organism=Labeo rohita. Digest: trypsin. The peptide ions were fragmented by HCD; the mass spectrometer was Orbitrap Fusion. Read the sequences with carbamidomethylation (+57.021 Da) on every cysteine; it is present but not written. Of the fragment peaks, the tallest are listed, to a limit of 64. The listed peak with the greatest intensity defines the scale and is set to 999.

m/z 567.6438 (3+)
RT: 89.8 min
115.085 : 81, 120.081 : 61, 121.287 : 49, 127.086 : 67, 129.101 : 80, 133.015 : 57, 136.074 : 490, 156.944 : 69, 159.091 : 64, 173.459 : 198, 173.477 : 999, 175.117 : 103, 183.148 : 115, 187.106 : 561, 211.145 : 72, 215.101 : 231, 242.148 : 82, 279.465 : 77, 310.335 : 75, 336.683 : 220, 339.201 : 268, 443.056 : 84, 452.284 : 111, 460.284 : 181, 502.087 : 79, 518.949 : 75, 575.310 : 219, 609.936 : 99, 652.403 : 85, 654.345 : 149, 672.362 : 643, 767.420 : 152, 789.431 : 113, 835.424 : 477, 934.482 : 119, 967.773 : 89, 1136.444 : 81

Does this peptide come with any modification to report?
No, there is none to report.

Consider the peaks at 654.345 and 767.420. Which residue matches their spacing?
The gap comes to 113.075. The residue that fits is leucine or isoleucine (L/I), residue mass 113.084.

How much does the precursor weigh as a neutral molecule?
The expression (m/z − 1.00728) × 3 evaluates to 1699.910 Da.

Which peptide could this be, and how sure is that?
DVTPLQIVYPDTALR, probability 99%

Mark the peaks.
136.074 (immonium Y), 175.117 (y1), 187.106 (a2), 215.101 (b2), 242.148 (int(LQ)), 336.683 (y6++), 339.201 (int(PLQ)), 452.284 (int(PLQI)), 460.284 (y4), 575.310 (y5), 654.345 (b6), 672.362 (y6), 767.420 (b7), 835.424 (y7), 934.482 (y8)

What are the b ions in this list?
b2, b6 and b7.